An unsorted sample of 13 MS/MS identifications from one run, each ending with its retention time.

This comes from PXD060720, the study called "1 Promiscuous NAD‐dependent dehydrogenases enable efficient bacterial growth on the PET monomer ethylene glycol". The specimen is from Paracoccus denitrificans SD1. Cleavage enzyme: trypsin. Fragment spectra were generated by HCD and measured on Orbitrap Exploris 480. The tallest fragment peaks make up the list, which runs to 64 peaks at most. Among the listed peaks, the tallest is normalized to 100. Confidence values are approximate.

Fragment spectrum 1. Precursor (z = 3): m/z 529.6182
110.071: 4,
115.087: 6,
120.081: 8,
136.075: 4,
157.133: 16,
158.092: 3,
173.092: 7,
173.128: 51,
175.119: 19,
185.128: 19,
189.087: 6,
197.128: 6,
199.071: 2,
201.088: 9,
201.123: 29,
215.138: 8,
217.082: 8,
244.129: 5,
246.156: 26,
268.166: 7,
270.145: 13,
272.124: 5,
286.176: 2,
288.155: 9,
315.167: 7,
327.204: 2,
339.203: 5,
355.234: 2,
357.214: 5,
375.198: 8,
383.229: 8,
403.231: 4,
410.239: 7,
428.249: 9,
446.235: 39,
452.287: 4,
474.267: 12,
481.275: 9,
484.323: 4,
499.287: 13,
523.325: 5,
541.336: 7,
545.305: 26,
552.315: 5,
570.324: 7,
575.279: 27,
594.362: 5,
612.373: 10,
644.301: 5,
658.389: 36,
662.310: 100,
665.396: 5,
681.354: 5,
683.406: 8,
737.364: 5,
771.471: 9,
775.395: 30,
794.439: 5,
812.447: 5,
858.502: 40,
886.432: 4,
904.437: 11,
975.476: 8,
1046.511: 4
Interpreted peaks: 175.119 -> y1 +R, 246.156 -> y2 +A, 375.198 -> y3 +E, 446.235 -> y4 +A, 575.279 -> y5 +E, 662.310 -> y6 +S, 775.395 -> y7 +I, 904.437 -> y8 +E, 975.476 -> y9 +A, 1046.511 -> y10 +A, 185.128 -> b2 +LA, 541.336 -> b6, 612.373 -> b7 +A, 683.406 -> b8 +A, 812.447 -> b9 +E, 158.092 -> y1-NH3, 644.301 -> y6-H2O, 886.432 -> y8-H2O, 452.287 -> b5-H2O, 523.325 -> b6-H2O, 594.362 -> b7-H2O, 665.396 -> b8-H2O, 794.439 -> b9-H2O, 157.133 -> a2, 173.092 -> int. TA, 189.087 -> int. SE-CO, 197.128 -> int. LT-H2O, 199.071 -> int. SE-H2O, 201.088 -> int. AE, 215.138 -> int. LT, 217.082 -> int. SE, 244.129 -> int. TAA, 268.166 -> int. ALT-H2O, 272.124 -> int. AAE, 286.176 -> int. ALT, 315.167 -> int. TAAA, 357.214 -> int. ALTA
Top hit: LALTAAAAEISEAEAR
Estimated probability: 0.98
Likely interfering peptide: SLSILAAVER, 2+, precursor 529.81. Ions: 201.123 -> b2, 288.155 -> b3, 403.231 -> y3, 474.267 -> y4, 545.305 -> y5, 658.389 -> y6, 771.471 -> y7, 858.502 -> y8
Retention time: 71.5 min

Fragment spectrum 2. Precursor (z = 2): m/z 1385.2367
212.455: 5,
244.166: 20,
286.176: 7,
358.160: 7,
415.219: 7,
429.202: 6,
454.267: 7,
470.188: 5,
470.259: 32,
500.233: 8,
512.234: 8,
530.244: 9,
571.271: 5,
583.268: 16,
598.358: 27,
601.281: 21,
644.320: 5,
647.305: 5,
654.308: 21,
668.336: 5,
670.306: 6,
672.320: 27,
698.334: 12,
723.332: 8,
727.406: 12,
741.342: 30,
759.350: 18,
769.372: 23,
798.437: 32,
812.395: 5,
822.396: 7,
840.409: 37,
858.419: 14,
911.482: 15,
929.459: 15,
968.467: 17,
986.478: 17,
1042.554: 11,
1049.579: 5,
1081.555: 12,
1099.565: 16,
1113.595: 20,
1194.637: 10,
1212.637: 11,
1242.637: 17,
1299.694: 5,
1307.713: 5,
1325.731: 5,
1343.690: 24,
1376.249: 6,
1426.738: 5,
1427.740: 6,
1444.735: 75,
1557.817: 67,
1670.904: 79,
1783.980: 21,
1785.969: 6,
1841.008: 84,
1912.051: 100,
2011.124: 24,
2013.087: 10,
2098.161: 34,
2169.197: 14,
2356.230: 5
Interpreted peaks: 244.166 -> y2 +PK, 470.259 -> y4 +PE, 598.358 -> y5 +K, 727.406 -> y6 +E, 798.437 -> y7 +A, 1042.554 -> y9 +MI, 1113.595 -> y10 +A, 1242.637 -> y11 +E, 1343.690 -> y12 +T, 1444.735 -> y13 +T, 1557.817 -> y14 +I, 1670.904 -> y15 +L, 1783.980 -> y16 +L, 1841.008 -> y17 +G, 1912.051 -> y18 +A, 2011.124 -> y19 +V, 2098.161 -> y20 +S, 1049.579 -> y20++, 2169.197 -> y21 +A, 286.176 -> b3 +TAL, 415.219 -> b4 +E, 530.244 -> b5 +D, 601.281 -> b6 +A, 672.320 -> b7 +A, 759.350 -> b8 +S, 858.419 -> b9 +V, 929.459 -> b10 +A, 986.478 -> b11 +G, 1099.565 -> b12 +L, 1212.637 -> b13 +L, 1325.731 -> b14 +I, 1426.738 -> y13-H2O, 512.234 -> b5-H2O, 583.268 -> b6-H2O, 654.308 -> b7-H2O, 741.342 -> b8-H2O, 840.409 -> b9-H2O, 968.467 -> b11-H2O, 1081.555 -> b12-H2O, 1194.637 -> b13-H2O, 1307.713 -> b14-H2O, 358.160 -> int. LED, 1427.740 -> y13-H2O 13C
Top hit: TALEDAASVAGLLITTEAMIAEKPEPK
Estimated probability: 0.99
Retention time: 116.5 min

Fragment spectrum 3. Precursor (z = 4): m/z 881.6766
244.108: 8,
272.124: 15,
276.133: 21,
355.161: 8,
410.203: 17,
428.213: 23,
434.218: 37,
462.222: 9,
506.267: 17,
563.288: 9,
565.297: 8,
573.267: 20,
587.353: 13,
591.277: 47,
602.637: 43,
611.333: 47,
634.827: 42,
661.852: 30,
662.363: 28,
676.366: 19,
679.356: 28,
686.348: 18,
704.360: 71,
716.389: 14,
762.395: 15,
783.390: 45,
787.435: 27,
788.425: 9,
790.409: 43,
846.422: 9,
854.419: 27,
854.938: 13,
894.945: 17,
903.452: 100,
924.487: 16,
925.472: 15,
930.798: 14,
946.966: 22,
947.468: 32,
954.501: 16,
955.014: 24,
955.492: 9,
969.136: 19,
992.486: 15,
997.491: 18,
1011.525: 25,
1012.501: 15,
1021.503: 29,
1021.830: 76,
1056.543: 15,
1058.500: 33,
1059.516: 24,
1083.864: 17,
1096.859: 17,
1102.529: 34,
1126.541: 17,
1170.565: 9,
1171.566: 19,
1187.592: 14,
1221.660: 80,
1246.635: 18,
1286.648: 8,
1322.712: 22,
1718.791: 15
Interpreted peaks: 587.353 -> y5, 716.389 -> y6 +E, 787.435 -> y7 +A, 924.487 -> y8 +H, 1011.525 -> y9 +S, 506.267 -> y9++, 1221.660 -> y11 +PI, 611.333 -> y11++, 1322.712 -> y12 +T, 661.852 -> y12++, 790.409 -> y15++ +GAE, 854.938 -> y16++ +E, 903.452 -> y17++ +P, 602.637 -> y17+++, 946.966 -> y18++ +S, 997.491 -> y19++ +T, 992.486 -> y27+++, 1021.503 -> y28+++ +S, 1102.529 -> y30+++ +GW, 276.133 -> b3 +FAG, 462.222 -> b4 +W, 1718.791 -> b15, 846.422 -> y16-NH3++, 894.945 -> y17-NH3++, 434.218 -> a4, 244.108 -> int. GW, 272.124 -> int. AEA, 355.161 -> int. PEGA, 947.468 -> y18++ 13C, 1021.830 -> y28+++ 13C
Top hit: FAGWSADFDRYTLTSPEGAETPISHAEAEVLR
Estimated probability: 0.99
Likely interfering peptide: EGGALYLPVAESVAEAAD, 2+, precursor 881.43. Ions: 428.213 -> b5, 591.277 -> b6, 704.360 -> b7, 1058.500 -> y11, 1187.592 -> b12
Retention time: 89.6 min

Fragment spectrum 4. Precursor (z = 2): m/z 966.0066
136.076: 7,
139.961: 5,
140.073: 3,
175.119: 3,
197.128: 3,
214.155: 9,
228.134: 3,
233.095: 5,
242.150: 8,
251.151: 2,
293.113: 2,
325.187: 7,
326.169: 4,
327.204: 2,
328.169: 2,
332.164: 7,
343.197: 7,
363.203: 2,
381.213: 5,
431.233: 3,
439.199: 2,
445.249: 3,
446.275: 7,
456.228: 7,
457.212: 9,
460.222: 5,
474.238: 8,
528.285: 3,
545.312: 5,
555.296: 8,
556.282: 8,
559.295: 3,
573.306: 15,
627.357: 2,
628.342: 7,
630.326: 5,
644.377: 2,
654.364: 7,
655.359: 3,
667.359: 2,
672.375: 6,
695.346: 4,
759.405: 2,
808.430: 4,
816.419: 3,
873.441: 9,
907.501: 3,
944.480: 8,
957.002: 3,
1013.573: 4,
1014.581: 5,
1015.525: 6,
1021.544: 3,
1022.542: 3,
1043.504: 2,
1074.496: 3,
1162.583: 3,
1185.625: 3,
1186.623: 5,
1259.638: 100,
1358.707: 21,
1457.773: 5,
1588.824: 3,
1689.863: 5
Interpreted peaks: 175.119 -> y1 +R, 446.275 -> y4 +TVA, 759.405 -> y7 +PTD, 816.419 -> y8 +G, 873.441 -> y9 +G, 944.480 -> y10 +A, 1015.525 -> y11 +A, 1162.583 -> y12 +F, 1259.638 -> y13 +P, 630.326 -> y13++, 1358.707 -> y14 +V, 1457.773 -> y15 +V, 1588.824 -> y16 +M, 1689.863 -> y17 +T, 242.150 -> b2 +QI, 343.197 -> b3 +T, 474.238 -> b4 +M, 573.306 -> b5 +V, 672.375 -> b6 +V, 325.187 -> b3-H2O, 326.169 -> b3-NH3, 456.228 -> b4-H2O, 457.212 -> b4-NH3, 555.296 -> b5-H2O, 556.282 -> b5-NH3, 654.364 -> b6-H2O, 214.155 -> a2, 545.312 -> a5, 644.377 -> a6, 957.002 -> p-H2O++, 197.128 -> int. VP, 233.095 -> int. TM, 332.164 -> int. TMV, 431.233 -> int. TMVV, 445.249 -> int. ITMV
Top hit: QITMVVPFAAGGPTDTVAR
Estimated probability: 0.99
Retention time: 79.7 min

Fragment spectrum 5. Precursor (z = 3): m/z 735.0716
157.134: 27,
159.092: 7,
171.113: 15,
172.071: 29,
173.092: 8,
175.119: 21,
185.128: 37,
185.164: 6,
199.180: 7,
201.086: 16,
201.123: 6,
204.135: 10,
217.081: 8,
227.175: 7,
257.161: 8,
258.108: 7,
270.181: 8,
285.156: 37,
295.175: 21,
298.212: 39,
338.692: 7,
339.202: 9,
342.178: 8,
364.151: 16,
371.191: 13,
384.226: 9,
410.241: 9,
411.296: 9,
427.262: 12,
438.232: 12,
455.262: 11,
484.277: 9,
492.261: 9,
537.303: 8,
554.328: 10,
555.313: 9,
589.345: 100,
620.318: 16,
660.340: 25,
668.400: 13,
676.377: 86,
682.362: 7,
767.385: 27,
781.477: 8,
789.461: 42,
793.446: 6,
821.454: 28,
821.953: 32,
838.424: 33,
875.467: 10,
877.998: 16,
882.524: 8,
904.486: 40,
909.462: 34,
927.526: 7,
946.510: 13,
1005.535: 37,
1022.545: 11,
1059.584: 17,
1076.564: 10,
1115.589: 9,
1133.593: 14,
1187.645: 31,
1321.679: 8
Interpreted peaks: 175.119 -> y1 +R, 589.345 -> y5, 295.175 -> y5++, 676.377 -> y6 +S, 338.692 -> y6++, 789.461 -> y7 +L, 904.486 -> y8 +D, 1005.535 -> y9 +T, 1076.564 -> y10 +A, 1133.593 -> y11 +G, 1321.679 -> y13 +ST, 185.128 -> b2 +AL, 298.212 -> b3 +I, 411.296 -> b4 +L, 668.400 -> b6 +EQ, 781.477 -> b7 +L, 882.524 -> b8 +T, 257.161 -> y2-NH3, 1115.589 -> y11-H2O, 157.134 -> a2, 171.113 -> int. AV, 173.092 -> int. AT, 199.180 -> int. LI-CO, 201.123 -> int. LS, 217.081 -> int. TD, 227.175 -> int. LI, 258.108 -> int. EQ, 371.191 -> int. LEQ, 484.277 -> int. ILEQ
Top hit: ALILEQLTSTGATDLSPFAVR
Estimated probability: 0.99
Retention time: 102.5 min

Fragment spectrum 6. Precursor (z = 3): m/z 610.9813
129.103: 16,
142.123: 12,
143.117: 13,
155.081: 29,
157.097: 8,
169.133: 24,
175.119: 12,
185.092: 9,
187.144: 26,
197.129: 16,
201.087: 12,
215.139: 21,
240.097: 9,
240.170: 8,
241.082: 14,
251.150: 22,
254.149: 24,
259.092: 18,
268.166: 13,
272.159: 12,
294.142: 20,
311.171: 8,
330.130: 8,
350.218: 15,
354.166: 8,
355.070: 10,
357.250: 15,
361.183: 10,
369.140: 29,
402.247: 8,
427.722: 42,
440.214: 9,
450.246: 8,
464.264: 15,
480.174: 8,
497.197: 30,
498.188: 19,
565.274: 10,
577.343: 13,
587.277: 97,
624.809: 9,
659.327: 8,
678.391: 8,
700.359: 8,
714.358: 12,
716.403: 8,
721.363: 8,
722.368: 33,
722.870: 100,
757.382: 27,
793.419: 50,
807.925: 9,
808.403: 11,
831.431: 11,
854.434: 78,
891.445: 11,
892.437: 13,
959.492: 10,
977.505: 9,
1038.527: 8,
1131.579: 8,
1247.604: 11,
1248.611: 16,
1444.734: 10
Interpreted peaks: 175.119 -> y1 +R, 361.183 -> y3 +GE, 587.277 -> y5 +PE, 294.142 -> y5++, 700.359 -> y6 +L, 757.382 -> y7 +G, 854.434 -> y8 +P, 427.722 -> y8++, 1038.527 -> y10 +PS, 251.150 -> b2 +IH, 350.218 -> b3 +V, 464.264 -> b4 +N, 577.343 -> b5 +L, 678.391 -> b6 +T, 793.419 -> b7 +D, 977.505 -> b9 +PS, 1131.579 -> b11 +PG, 959.492 -> b9-H2O, 268.166 -> int. PGL
Top hit: IHVNLTDPSPGLPEGER
Estimated probability: 0.99
Retention time: 50.1 min

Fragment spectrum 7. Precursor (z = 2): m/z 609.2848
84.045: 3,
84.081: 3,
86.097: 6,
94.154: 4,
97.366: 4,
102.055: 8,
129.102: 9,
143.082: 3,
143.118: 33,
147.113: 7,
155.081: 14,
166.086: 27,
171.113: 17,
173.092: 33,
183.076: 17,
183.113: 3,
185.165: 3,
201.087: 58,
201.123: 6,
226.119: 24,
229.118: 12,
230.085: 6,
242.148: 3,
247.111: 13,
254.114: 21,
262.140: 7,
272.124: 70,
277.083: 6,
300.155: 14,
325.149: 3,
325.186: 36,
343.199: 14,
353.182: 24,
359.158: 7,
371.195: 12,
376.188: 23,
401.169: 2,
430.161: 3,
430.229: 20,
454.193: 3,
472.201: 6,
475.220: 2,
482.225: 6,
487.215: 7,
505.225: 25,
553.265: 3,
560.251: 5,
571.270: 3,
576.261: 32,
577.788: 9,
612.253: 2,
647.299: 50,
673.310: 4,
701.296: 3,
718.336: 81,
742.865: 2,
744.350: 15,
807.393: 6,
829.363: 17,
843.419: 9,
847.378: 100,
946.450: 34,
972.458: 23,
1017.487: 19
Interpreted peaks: 147.113 -> y1 +K, 262.140 -> y2 +D, 505.225 -> y4 +EN, 576.261 -> y5 +A, 647.299 -> y6 +A, 718.336 -> y7 +A, 847.378 -> y8 +E, 946.450 -> y9 +V, 1017.487 -> y10 +A, 201.087 -> b2 +EA, 272.124 -> b3 +A, 371.195 -> b4 +V, 571.270 -> b6 +EA, 129.102 -> y1-H2O, 359.158 -> y3-NH3, 487.215 -> y4-H2O, 829.363 -> y8-H2O, 183.076 -> b2-H2O, 254.114 -> b3-H2O, 353.182 -> b4-H2O, 482.225 -> b5-H2O, 553.265 -> b6-H2O, 102.055 -> a1, 173.092 -> a2, 343.199 -> a4, 143.082 -> int. AA, 143.118 -> int. AV-CO, 171.113 -> int. AV, 201.123 -> int. VE-CO, 229.118 -> int. VE, 242.148 -> int. AAV, 300.155 -> int. AVE, 84.045 -> imm E-H2O, 84.081 -> imm K-NH3
Top hit: EAAVEAAAENDK
Estimated probability: 0.99
Likely interfering peptide: VM[Oxidation]EVANEPGEK, 2+, precursor 609.79. Ions: 247.111 -> b2, 430.229 -> y4, 475.220 -> b4, 673.310 -> y6, 744.350 -> y7, 843.419 -> y8, 972.458 -> y9
Retention time: 15.1 min

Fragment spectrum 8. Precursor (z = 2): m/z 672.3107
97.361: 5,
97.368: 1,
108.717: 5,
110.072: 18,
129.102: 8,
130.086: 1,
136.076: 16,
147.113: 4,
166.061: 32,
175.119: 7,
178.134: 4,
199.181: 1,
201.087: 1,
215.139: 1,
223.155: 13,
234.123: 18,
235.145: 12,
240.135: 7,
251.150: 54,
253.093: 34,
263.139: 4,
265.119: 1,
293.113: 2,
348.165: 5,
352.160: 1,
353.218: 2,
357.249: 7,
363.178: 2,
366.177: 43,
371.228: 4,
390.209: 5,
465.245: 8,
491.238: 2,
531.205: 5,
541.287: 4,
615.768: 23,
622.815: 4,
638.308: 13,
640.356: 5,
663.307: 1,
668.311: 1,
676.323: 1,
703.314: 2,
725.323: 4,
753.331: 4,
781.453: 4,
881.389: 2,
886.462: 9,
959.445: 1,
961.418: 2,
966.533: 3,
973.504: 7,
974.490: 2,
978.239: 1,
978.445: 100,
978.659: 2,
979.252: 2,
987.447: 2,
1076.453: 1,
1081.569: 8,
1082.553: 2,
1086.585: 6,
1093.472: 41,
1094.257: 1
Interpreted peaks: 175.119 -> y1 +R, 363.178 -> y3 +GM, 491.238 -> y4 +Q, 638.308 -> y5 +F, 753.331 -> y6 +D, 881.389 -> y7 +Q, 978.445 -> y8 +P, 1093.472 -> y9 +D, 615.768 -> y10++ +H, 251.150 -> b2 +IH, 366.177 -> b3 +D, 961.418 -> y8-NH3, 1076.453 -> y9-NH3, 348.165 -> b3-H2O, 223.155 -> a2, 663.307 -> p-H2O++, 253.093 -> int. HD, 110.072 -> imm H
Top hit: IHDPQDFQGMR
Estimated probability: 0.99
Likely interfering peptide: VYDGQSSHLPIK, 2+, precursor 672.35. Ions: 147.113 -> y1, 263.139 -> b2, 357.249 -> y3, 781.453 -> y7, 966.533 -> y9, 987.447 -> b9, 1081.569 -> y10
Retention time: 27.6 min

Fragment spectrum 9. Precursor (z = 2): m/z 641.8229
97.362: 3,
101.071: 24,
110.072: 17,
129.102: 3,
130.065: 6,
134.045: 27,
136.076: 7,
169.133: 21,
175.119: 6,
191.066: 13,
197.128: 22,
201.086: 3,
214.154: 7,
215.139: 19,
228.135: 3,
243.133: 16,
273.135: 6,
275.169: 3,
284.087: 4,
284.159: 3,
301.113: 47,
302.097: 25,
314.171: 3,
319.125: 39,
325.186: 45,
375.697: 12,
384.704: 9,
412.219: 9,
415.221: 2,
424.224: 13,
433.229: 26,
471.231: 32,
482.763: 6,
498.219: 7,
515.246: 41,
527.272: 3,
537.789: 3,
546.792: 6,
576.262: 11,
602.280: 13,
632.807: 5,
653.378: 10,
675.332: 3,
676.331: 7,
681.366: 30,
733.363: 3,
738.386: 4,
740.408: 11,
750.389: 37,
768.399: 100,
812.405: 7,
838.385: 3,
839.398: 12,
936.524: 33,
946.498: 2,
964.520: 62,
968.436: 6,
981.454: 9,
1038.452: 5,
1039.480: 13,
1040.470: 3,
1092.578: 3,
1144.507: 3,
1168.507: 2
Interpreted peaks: 134.045 -> y1 +D, 191.066 -> y2 +G, 319.125 -> y3 +Q, 515.246 -> y5 +PV, 602.280 -> y6 +S, 471.231 -> b4, 681.366 -> b6 +PL, 768.399 -> b7 +S, 384.704 -> b7++, 433.229 -> b8++ +P, 964.520 -> b9 +V, 482.763 -> b9++, 1092.578 -> b10 +Q, 546.792 -> b10++, 301.113 -> y3-H2O, 302.097 -> y3-NH3, 498.219 -> y5-NH3, 981.454 -> y10-NH3, 750.389 -> b7-H2O, 375.697 -> b7-H2O++, 424.224 -> b8-H2O++, 537.789 -> b10-H2O++, 101.071 -> a1, 740.408 -> a7, 936.524 -> a9, 169.133 -> int. PV-CO, 197.128 -> int. PV, 228.135 -> int. VQ, 284.159 -> int. SPV, 325.186 -> int. PVQ, 412.219 -> int. SPVQ
Top hit: QRGEPLSPVQGD
Estimated probability: 0.99
Likely interfering peptide: LEAEYVGEDGAK, 2+, precursor 640.80. Ions: 243.133 -> b2, 275.169 -> y3, 314.171 -> b3, 576.262 -> y6, 675.332 -> y7
Retention time: 25.5 min

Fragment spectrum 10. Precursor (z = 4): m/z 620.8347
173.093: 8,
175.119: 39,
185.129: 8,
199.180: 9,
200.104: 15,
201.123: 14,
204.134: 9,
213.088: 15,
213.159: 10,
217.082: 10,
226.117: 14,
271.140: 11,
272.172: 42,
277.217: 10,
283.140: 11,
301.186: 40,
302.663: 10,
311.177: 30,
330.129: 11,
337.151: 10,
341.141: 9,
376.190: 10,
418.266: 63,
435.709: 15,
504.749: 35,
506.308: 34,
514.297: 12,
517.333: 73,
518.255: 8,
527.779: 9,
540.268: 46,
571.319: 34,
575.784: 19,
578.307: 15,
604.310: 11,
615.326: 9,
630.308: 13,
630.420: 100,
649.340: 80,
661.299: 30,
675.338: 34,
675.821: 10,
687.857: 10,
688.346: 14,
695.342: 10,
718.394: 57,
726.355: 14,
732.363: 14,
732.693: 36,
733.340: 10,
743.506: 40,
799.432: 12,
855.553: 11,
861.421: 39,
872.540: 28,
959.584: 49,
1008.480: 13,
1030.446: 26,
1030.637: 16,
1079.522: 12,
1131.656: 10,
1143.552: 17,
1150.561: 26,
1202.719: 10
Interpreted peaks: 418.266 -> y4, 517.333 -> y5 +V, 630.420 -> y6 +L, 743.506 -> y7 +I, 872.540 -> y8 +E, 959.584 -> y9 +S, 1131.656 -> y11 +TA, 1202.719 -> y12 +A, 185.129 -> b2 +AI, 578.307 -> b5 +HQQ, 649.340 -> b6 +A, 861.421 -> b8 +PD, 1008.480 -> b9 +F, 504.749 -> b9++, 1079.522 -> b10 +A, 540.268 -> b10++, 1150.561 -> b11 +A, 575.784 -> b11++, 675.338 -> b13++ +QA, 201.123 -> y4-NH3++, 173.093 -> int. AT, 200.104 -> int. QA, 213.088 -> int. PD, 213.159 -> int. LV, 217.082 -> int. SE, 271.140 -> int. AAQ
Top hit: AIHQQAPDFAAQATASEILVTGIK
Estimated probability: 0.99
Retention time: 80.0 min

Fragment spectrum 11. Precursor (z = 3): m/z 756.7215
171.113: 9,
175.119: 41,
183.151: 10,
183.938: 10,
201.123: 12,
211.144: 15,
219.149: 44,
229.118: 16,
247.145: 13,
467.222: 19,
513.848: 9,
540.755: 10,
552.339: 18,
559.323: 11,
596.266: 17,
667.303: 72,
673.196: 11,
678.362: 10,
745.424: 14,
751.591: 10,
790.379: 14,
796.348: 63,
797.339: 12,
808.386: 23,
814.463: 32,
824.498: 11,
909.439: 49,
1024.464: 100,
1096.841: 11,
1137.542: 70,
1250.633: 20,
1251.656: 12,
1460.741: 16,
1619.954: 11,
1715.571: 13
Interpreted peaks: 175.119 -> y1 +R, 467.222 -> y3 +YE, 596.266 -> y4 +E, 667.303 -> y5 +A, 796.348 -> y6 +E, 909.439 -> y7 +L, 1024.464 -> y8 +D, 1137.542 -> y9 +L, 1250.633 -> y10 +I, 1460.741 -> y12 +PL, 247.145 -> b2 +FV, 808.386 -> b7, 790.379 -> b7-H2O, 219.149 -> a2, 183.151 -> int. PL-CO, 201.123 -> int. LD-CO, 211.144 -> int. PL, 229.118 -> int. LD, 552.339 -> int. PLILD
Top hit: FVSETLMPLILDLEAEYER
Estimated probability: 0.99
Retention time: 117.3 min

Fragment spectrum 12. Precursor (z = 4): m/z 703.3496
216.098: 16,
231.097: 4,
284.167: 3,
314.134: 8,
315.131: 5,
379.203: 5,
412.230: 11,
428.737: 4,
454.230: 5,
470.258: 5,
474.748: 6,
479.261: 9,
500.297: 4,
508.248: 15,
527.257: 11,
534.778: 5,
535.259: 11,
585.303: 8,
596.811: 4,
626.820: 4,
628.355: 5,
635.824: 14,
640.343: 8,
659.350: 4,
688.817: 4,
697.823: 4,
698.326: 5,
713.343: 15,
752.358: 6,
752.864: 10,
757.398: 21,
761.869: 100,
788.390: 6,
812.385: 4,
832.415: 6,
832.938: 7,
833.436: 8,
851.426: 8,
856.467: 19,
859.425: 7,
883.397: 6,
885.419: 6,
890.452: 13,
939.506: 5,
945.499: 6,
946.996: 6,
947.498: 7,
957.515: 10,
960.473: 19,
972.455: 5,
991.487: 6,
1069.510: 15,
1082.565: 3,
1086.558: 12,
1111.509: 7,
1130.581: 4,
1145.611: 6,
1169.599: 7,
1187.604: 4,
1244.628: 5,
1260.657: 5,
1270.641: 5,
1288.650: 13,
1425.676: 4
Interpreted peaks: 412.230 -> y4, 527.257 -> y5 +D, 640.343 -> y6 +I, 885.419 -> y9 +GGM, 972.455 -> y10 +S, 1069.510 -> y11 +P, 535.259 -> y11++, 1425.676 -> y15, 713.343 -> y15++, 761.869 -> y16++ +P, 508.248 -> y16+++, 812.385 -> y17++ +T, 500.297 -> b4, 628.355 -> b5 +Q, 757.398 -> b6 +E, 379.203 -> b6++, 856.467 -> b7 +V, 428.737 -> b7++, 957.515 -> b8 +T, 479.261 -> b8++, 1086.558 -> b9 +E, 1187.604 -> b10 +T, 1288.650 -> b11 +T, 752.864 -> y16-H2O++, 939.506 -> b8-H2O, 470.258 -> b8-H2O++, 534.778 -> b9-H2O++, 1169.599 -> b10-H2O, 585.303 -> b10-H2O++, 1270.641 -> b11-H2O, 635.824 -> b11-H2O++, 1260.657 -> a11, 231.097 -> int. TE, 454.230 -> int. PPGTT
Top hit: RPVFQEVTETTPPGTTPSGGMIDAGHK
Estimated probability: 0.99
Likely interfering peptide: EFGITAEAAAAEAR, 2+, precursor 703.85. Ions: 659.350 -> y7, 788.390 -> y8, 859.425 -> y9, 960.473 -> y10, 1130.581 -> y12
Retention time: 50.8 min

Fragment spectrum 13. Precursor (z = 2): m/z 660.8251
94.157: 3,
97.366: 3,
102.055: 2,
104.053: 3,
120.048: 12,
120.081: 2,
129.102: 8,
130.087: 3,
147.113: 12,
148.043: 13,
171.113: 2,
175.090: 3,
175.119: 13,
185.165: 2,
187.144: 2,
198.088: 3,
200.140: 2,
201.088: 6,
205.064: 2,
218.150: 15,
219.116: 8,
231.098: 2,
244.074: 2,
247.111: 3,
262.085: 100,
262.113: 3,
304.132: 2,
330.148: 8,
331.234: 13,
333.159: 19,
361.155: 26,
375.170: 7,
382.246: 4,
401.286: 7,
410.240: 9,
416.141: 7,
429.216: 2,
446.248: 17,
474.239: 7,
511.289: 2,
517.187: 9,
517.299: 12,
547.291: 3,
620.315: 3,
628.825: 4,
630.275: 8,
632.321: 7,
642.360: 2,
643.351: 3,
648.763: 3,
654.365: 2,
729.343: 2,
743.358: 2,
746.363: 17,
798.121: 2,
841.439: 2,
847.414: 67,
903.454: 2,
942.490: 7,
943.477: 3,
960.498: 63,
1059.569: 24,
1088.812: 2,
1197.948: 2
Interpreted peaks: 147.113 -> y1 +K, 218.150 -> y2 +A, 331.234 -> y3 +I, 517.299 -> y5 +AD, 632.321 -> y6 +D, 746.363 -> y7 +N, 847.414 -> y8 +T, 960.498 -> y9 +L, 1059.569 -> y10 +V, 262.085 -> b3 +GGM[Oxidation], 361.155 -> b4 +V, 474.239 -> b5 +L, 129.102 -> y1-H2O, 130.087 -> y1-NH3, 200.140 -> y2-H2O, 729.343 -> y7-NH3, 942.490 -> y9-H2O, 943.477 -> y9-NH3, 198.088 -> b3-CH4SO, 244.074 -> b3-H2O, 410.240 -> b5-CH4SO, 511.289 -> b6-CH4SO, 333.159 -> a4, 628.825 -> p-CH4SO++, 205.064 -> int. GM[Oxidation], 219.116 -> int. M[Oxidation]V-CO, 247.111 -> int. M[Oxidation]V, 304.132 -> int. GM[Oxidation]V, 416.141 -> int. NDAD, 104.053 -> imm M
Top hit: GGM[Oxidation]VLTNDADIAK
Estimated probability: 0.99
Retention time: 30.0 min